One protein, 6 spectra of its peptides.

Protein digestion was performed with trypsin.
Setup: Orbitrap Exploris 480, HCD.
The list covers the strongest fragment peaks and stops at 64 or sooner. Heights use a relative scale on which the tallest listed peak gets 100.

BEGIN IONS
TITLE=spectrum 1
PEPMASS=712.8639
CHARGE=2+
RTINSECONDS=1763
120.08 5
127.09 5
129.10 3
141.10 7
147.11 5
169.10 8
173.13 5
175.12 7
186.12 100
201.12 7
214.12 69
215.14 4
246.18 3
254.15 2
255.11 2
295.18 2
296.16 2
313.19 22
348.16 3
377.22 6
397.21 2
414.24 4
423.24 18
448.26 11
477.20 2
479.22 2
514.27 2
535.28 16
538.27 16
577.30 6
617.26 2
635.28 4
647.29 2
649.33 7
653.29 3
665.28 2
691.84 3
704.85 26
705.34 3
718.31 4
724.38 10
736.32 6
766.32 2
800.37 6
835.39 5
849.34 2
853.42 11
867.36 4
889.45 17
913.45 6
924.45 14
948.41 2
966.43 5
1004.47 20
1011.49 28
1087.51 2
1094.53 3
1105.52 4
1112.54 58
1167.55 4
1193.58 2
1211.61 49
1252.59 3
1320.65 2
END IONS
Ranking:
1) NVVTSAEFEAMVK (confidence 99%)
Explained peaks:
m/z 120.08: Imm-F
m/z 129.10: y1-H2O
m/z 147.11: y1
m/z 173.13: VT-CO internal
m/z 186.12: a2
m/z 201.12: VT internal
m/z 214.12: b2
m/z 246.18: y2
m/z 295.18: b3-H2O
m/z 296.16: b3-NH3
m/z 313.19: b3
m/z 348.16: AEF internal
m/z 377.22: y3
m/z 397.21: b4-NH3
m/z 414.24: b4
m/z 448.26: y4
m/z 477.20: AEFE internal
m/z 577.30: y5
m/z 724.38: y6
m/z 853.42: y7
m/z 924.45: y8
m/z 1011.49: y9
m/z 1094.53: y10-H2O
m/z 1112.54: y10
m/z 1211.61: y11
Probable co-eluting peptide: EIDRLFDDTFR, charge 2, m/z 713.86; its peaks: y1 175.12, y3 423.24, b4 514.27, y4 538.27, y5 653.29, y6 800.37, b7 889.45, y7 913.45, b8 1004.47, b9 1105.52, b10 1252.59

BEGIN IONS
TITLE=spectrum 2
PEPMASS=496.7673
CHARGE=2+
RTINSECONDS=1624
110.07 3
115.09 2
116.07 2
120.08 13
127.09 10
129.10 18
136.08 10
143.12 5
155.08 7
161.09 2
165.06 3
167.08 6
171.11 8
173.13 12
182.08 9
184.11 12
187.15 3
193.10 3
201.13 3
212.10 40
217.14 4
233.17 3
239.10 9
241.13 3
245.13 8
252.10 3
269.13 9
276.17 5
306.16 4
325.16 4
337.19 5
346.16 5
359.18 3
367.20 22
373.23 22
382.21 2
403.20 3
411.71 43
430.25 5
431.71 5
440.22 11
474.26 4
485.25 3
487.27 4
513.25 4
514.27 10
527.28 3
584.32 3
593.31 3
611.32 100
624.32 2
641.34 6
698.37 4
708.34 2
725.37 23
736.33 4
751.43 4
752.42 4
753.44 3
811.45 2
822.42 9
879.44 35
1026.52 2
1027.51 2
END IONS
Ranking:
1) IGPNPFKGY (confidence 99%)
Explained peaks:
m/z 120.08: Imm-F
m/z 127.09: GP-CO internal
m/z 136.08: Imm-Y
m/z 143.12: a2
m/z 155.08: GP internal
m/z 171.11: b2
m/z 182.08: y1
m/z 184.11: PN-CO internal
m/z 212.10: PN internal
m/z 217.14: PF-CO internal
m/z 239.10: y2
m/z 245.13: PF internal
m/z 269.13: GPN internal
m/z 276.17: FK internal
m/z 306.16: y5^2
m/z 359.18: NPF internal
m/z 367.20: y3
m/z 373.23: PFK internal
m/z 382.21: b4
m/z 403.20: y7-NH3^2
m/z 411.71: y7^2
m/z 430.25: PFKG internal
m/z 431.71: y8-NH3^2
m/z 440.22: y8^2
m/z 487.27: NPFK internal
m/z 514.27: y4
m/z 584.32: PNPFK internal
m/z 611.32: y5
m/z 641.34: PNPFKG internal
m/z 708.34: y6-NH3
m/z 725.37: y6
m/z 811.45: b8
m/z 822.42: y7
m/z 879.44: y8

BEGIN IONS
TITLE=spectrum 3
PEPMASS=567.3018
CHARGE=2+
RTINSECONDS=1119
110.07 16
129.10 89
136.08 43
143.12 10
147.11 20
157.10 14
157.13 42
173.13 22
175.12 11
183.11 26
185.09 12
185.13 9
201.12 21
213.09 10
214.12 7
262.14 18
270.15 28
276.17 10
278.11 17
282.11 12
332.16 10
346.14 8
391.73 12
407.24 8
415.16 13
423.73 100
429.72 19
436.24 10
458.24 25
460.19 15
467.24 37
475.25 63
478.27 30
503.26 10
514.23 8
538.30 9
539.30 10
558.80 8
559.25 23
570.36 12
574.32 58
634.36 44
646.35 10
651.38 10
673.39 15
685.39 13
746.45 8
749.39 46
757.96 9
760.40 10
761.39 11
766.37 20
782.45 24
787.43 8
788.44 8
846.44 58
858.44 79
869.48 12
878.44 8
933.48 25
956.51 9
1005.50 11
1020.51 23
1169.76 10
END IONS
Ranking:
1) LSSPDGVAM(ox)IK (confidence 99%)
Explained peaks:
m/z 129.10: y1-H2O
m/z 147.11: y1
m/z 173.13: a2
m/z 183.11: b2-H2O
m/z 201.12: b2
m/z 270.15: b3-H2O
m/z 391.73: y8-CH4SO^2
m/z 407.24: y3
m/z 423.73: y8^2
m/z 458.24: y9-H2O^2
m/z 467.24: y9^2
m/z 478.27: y4
m/z 570.36: y6-CH4SO
m/z 634.36: y6
m/z 685.39: y7-CH4SO
m/z 749.39: y7
m/z 782.45: y8-CH4SO
m/z 846.44: y8
m/z 869.48: y9-CH4SO
m/z 933.48: y9
m/z 956.51: y10-CH4SO
m/z 1020.51: y10
Probable co-eluting peptide: KFPDELQTR, charge 2, m/z 567.30; its peaks: y1 175.12, b2 276.17, y5 646.35, y6 761.39, b7 858.44, y8 1005.50

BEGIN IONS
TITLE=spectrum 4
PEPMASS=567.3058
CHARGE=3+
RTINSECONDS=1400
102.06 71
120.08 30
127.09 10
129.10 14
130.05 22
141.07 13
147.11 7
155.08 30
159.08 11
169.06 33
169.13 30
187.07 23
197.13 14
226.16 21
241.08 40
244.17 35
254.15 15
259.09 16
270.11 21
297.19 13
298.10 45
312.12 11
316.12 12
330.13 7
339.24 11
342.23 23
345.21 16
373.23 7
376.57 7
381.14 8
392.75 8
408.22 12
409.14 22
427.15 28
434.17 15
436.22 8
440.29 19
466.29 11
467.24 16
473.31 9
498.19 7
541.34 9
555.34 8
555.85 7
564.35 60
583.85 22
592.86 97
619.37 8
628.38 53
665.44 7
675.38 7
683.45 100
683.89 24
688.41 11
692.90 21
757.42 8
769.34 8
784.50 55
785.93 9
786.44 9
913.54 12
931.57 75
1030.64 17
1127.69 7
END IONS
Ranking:
1) EGEEAGPVFTPIKTPK (confidence 99%)
Explained peaks:
m/z 102.06: a1
m/z 120.08: Imm-F
m/z 127.09: GP-CO internal
m/z 129.10: y1-H2O
m/z 147.11: y1
m/z 155.08: GP internal
m/z 159.08: a2
m/z 169.06: b2-H2O
m/z 169.13: PV-CO internal
m/z 187.07: b2
m/z 197.13: PV internal
m/z 226.16: y2-H2O
m/z 241.08: EE-H2O internal
m/z 244.17: y2
m/z 254.15: GPV internal
m/z 259.09: EE internal
m/z 298.10: b3-H2O
m/z 312.12: EEA-H2O internal
m/z 316.12: b3
m/z 330.13: EEA internal
m/z 339.24: PIK internal
m/z 342.23: y6^2
m/z 345.21: y3
m/z 392.75: y7^2
m/z 427.15: b4-H2O
m/z 440.29: TPIK internal
m/z 466.29: y8^2
m/z 473.31: y4
m/z 498.19: b5-H2O
m/z 555.34: y10-H2O^2
m/z 564.35: y10^2
m/z 583.85: y11-H2O^2
m/z 592.86: y11^2
m/z 619.37: y12-H2O^2
m/z 628.38: y12^2
m/z 665.44: y6-H2O
m/z 683.45: y6
m/z 683.89: y13-H2O^2
m/z 692.90: y13^2
m/z 757.42: y14^2
m/z 769.34: b8
m/z 784.50: y7
m/z 785.93: y15^2
m/z 931.57: y8
m/z 1030.64: y9
m/z 1127.69: y10

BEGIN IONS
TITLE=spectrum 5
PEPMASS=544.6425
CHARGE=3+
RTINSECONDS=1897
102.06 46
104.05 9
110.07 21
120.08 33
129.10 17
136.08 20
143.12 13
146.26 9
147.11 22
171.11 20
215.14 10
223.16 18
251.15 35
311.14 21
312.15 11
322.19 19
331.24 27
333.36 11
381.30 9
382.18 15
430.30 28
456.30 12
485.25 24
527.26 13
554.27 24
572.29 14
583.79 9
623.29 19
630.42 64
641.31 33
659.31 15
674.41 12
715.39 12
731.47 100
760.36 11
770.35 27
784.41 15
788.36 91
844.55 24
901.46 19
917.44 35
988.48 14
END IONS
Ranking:
1) HLAYSSELTSLVALK (confidence 99%)
Explained peaks:
m/z 102.06: Imm-E
m/z 110.07: Imm-H
m/z 129.10: y1-H2O
m/z 136.08: Imm-Y
m/z 143.12: VA-CO internal
m/z 147.11: y1
m/z 171.11: VA internal
m/z 215.14: LT internal
m/z 223.16: a2
m/z 251.15: b2
m/z 322.19: b3
m/z 331.24: y3
m/z 430.30: y4
m/z 485.25: b4
m/z 554.27: b5-H2O
m/z 572.29: b5
m/z 630.42: y6
m/z 641.31: b6-H2O
m/z 659.31: b6
m/z 731.47: y7
m/z 770.35: b7-H2O
m/z 788.36: b7
m/z 844.55: y8
m/z 901.46: b8

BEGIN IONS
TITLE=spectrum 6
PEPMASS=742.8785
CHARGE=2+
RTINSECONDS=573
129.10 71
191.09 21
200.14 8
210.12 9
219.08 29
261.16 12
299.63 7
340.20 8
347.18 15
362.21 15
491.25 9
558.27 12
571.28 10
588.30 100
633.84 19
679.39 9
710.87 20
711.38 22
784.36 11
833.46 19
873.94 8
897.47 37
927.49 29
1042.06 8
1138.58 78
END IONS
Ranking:
1) M(ox)AKPNPEIPETNK (confidence 99%)
Explained peaks:
m/z 129.10: y1-H2O
m/z 191.09: a2
m/z 219.08: b2
m/z 261.16: y2
m/z 347.18: b3
m/z 362.21: y3
m/z 491.25: y4
m/z 558.27: b5
m/z 571.28: y5-NH3
m/z 588.30: y5
m/z 633.84: y11^2
m/z 784.36: b7
m/z 833.46: b8-CH4SO
m/z 897.47: b8
m/z 927.49: y8
m/z 1138.58: y10

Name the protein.
Heterodisulfide reductase subunit A (C3Y92_17695, A0A4P6HU23, Solidesulfovibrio carbinolicus).

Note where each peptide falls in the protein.
LSSPDGVAMIK (44-54), MAKPNPEIPETNK (136-148), NVVTSAEFEAMVK (280-292), EGEEAGPVFTPIKTPK (341-356), HLAYSSELTSLVALK (357-371), IGPNPFKGY (755-763).

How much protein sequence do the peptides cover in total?
The protein has 763 residues and they cover 77 of them (10%).